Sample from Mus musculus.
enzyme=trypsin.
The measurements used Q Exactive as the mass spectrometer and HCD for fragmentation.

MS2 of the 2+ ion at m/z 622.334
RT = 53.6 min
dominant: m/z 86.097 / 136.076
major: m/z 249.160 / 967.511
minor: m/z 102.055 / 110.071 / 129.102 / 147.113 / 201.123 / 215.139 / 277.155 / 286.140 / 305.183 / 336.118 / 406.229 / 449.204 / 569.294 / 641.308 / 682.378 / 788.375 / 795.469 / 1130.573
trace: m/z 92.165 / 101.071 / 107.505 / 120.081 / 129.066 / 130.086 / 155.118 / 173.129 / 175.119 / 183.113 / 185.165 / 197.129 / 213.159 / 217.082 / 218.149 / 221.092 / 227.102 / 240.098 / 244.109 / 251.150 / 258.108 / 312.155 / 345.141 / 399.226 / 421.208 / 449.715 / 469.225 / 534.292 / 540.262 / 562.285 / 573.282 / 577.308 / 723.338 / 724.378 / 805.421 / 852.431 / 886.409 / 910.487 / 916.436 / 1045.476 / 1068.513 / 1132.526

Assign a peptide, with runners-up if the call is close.
IYGDIIYTSAK
Confidence: 0.99
Not ruled out: -

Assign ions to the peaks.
{"imm(L/I)": 86.097, "y1-18": 129.102, "y1-17": 130.086, "imm(Y)": 136.076, "y1": 147.113, "y2-17": 201.123, "y2": 218.149, "YG internal": 221.092, "a2": 249.160, "b2": 277.155, "GDI internal": 286.140, "y3": 305.183, "YGD internal": 336.118, "GDII internal": 399.226, "y4": 406.229, "a4": 421.208, "b4": 449.204, "a5": 534.292, "b5": 562.285, "y5": 569.294, "y6": 682.378, "y7": 795.469, "y8": 910.487, "y9": 967.511, "y10": 1130.573}

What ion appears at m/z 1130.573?
For m/z 1130.573, the assignment is y10: the last 10 residues (YGDIIYTSAK), charge 1+.

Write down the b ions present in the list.
b2, b4 and b5.